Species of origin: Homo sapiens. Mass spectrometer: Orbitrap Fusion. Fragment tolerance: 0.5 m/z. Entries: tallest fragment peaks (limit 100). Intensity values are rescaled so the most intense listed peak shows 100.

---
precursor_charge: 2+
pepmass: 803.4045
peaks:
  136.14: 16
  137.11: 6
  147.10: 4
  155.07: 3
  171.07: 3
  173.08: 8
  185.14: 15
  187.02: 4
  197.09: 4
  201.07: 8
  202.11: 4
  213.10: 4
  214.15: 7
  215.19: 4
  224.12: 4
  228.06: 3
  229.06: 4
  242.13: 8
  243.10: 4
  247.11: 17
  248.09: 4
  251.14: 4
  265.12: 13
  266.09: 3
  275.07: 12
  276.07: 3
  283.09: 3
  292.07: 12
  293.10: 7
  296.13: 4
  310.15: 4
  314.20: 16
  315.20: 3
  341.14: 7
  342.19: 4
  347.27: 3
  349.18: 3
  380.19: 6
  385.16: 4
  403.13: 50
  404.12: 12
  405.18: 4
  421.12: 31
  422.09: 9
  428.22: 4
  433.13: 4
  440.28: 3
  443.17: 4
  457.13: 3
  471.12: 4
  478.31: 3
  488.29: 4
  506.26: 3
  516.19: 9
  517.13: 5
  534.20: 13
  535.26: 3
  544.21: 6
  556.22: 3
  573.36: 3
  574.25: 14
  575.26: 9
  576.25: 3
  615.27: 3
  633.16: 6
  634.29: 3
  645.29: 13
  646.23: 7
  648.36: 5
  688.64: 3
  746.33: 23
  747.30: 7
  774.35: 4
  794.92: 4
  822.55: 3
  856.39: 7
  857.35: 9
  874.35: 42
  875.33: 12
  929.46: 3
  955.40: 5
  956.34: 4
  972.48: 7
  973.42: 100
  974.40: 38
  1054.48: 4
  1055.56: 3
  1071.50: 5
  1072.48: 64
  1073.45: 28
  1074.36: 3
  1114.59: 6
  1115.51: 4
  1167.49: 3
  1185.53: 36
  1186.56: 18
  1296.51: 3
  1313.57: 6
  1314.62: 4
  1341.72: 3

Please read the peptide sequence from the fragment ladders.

The neutral mass of the precursor (m/z 803.4045, 2+) is 1604.794 Da.

Starting from water plus a proton (19.018), the y series reads from the C-terminus:
y(n) 185.14: +166.12 = an open gap
y(n) 314.20: +129.06 = E
y(n) 443.17: +128.97 = E
y(n) 544.21: +101.04 = T
y(n) 645.29: +101.08 = T
y(n) 746.33: +101.04 = T
y(n) 874.35: +128.02 = K/Q
y(n) 973.42: +99.07 = V
y(n) 1072.48: +99.06 = V
y(n) 1185.53: +113.05 = L/I
y(n) 1313.57: +128.04 = K/Q
Between the last y ion and the whole peptide (MH+): 292.23 = a mass that would fit E + Y

b ladder, read from the N-terminal end, beginning with a proton (1.007):
b2 293.10: +292.09 = a mass that would fit E + Y
b3 421.12: +128.02 = K/Q
b4 534.20: +113.08 = L/I

Together the steps give [gap 292.09](K/Q)LVV(K/Q)TTTEE[gap 166.12], with each open stretch written as its mass. I and L are not distinguished.

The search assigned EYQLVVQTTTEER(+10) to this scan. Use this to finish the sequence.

Gap 292.09 -> EY (292.106)
Gap 166.12 -> R(+10) (166.109)
The whole peptide comes to 1604.792 Da, against 1604.794 measured.

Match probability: 0.99
Peak labels: 185.14: y(1) | 314.20: y(2) | 443.17: y(3) | 544.21: y(4) | 645.29: y(5) | 746.33: y(6) | 874.35: y(7) | 973.42: y(8) | 1072.48: y(9) | 1185.53: y(10) | 1313.57: y(11) | 293.10: b(2) | 421.12: b(3) | 534.20: b(4) | 296.13: y(2)-H2O | 856.39: y(7)-H2O | 857.35: y(7)-NH3 | 955.40: y(8)-H2O | 1054.48: y(9)-H2O | 1167.49: y(10)-H2O | 275.07: b(2)-H2O | 403.13: b(3)-H2O | 516.19: b(4)-H2O | 615.27: b(5)-H2O | 265.12: a(2) | 506.26: a(4) | 136.14: imm Y | 422.09: b(3) 13C | 535.26: b(4) 13C | 646.23: y(5) 13C | 747.30: y(6) 13C | 875.33: y(7) 13C | 974.40: y(8) 13C | 1073.45: y(9) 13C | 1186.56: y(10) 13C | 1314.62: y(11) 13C